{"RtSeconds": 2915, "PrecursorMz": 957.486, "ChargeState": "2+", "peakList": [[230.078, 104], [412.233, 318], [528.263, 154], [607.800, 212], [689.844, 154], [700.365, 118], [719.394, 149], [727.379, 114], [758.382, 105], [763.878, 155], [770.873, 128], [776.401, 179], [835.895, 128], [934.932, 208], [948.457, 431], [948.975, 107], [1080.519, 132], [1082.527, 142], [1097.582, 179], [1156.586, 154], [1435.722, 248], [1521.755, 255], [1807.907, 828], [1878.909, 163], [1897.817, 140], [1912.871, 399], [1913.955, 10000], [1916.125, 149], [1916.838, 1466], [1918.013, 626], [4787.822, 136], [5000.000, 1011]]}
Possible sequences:
1) KTYHEVVDEIYYQVK [highly likely, 90%]
Mods: none; Molecular formula: C89H132N20O27; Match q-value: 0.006
Fragment annotation:
  1913.955 p+
  1521.755 y12+
  607.800 b10++
  1156.586 y9+
  770.873 b12++
  700.365 y5+
  948.975 p-NH3++
  758.382 b6+

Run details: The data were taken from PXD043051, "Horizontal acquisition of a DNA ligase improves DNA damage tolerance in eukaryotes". Organism(s): Adineta vaga. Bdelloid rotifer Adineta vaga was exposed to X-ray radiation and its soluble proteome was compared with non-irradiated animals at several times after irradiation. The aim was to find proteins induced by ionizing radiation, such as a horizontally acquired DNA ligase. The digesting enzyme was trypsin. The mass spectrometer was timsTOF Pro.